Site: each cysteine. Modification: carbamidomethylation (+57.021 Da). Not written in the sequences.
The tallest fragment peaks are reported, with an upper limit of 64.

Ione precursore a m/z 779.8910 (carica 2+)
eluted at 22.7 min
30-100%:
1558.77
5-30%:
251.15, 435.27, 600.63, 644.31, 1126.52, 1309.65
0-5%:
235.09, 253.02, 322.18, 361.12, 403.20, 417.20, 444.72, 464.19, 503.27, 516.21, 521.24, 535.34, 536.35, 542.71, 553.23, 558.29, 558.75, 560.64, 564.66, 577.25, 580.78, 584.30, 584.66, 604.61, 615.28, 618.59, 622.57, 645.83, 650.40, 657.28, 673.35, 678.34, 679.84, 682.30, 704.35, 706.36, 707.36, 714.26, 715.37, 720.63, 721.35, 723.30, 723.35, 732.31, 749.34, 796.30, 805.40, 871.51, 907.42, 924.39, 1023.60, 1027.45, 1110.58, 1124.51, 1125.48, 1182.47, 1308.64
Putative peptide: LHAIVTKPYGEDSE
How sure: 99%
Elemental formula: C69H107N17O24; Monoisotopic mass: 1557.7675 Da; Intensity explained: 48%; Backbone bonds with an ion: 9 of 13; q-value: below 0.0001; From protein: Two-component response regulator (CCNA_02783, A0A0H3CD37); Observed mass: 1557.767 Da; Order not shown by the fragments: V5-T6, P8-Y9, G10-D12
What each peak is: 235.09: y2, 251.15: b2, 322.18: b3, 435.27: b4, 645.83: y12-H2O^2, 706.36: b13^2, 723.35: y13^2, 796.30: y7, 924.39: y8, 1023.60: b9, 1124.51: y10, 1308.64: y12, 1558.77: prec

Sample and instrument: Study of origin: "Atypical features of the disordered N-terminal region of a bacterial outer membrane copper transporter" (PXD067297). Sample organism: Caulobacter vibrioides NA1000. Sample details: strain: NA1000; medium: PYE. Peptides were produced with trypsin as the protease. Instrument: timsTOF Pro.